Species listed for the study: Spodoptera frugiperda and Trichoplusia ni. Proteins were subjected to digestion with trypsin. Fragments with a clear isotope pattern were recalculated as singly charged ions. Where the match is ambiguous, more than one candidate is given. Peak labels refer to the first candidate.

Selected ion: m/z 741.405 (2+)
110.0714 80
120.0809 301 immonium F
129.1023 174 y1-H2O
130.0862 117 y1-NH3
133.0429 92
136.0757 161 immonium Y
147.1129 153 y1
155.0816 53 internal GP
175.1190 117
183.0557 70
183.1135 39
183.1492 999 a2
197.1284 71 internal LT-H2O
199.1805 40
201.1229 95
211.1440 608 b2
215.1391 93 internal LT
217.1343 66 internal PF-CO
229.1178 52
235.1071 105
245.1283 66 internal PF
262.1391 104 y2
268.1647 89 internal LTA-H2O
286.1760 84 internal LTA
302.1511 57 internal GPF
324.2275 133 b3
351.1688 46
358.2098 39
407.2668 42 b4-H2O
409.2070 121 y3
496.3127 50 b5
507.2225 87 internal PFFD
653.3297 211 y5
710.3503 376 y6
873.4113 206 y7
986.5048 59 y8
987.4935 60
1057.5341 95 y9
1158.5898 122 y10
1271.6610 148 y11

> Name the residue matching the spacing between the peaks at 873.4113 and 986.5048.
Spacing 113.0935 -> leucine or isoleucine (L/I), residue mass 113.0841.

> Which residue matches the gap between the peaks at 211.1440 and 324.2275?
It works out to 113.0835, which fits leucine or isoleucine (L/I) (residue mass 113.0841).

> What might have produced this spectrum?
1) PILTALYGPFFDK (prob. 0.99)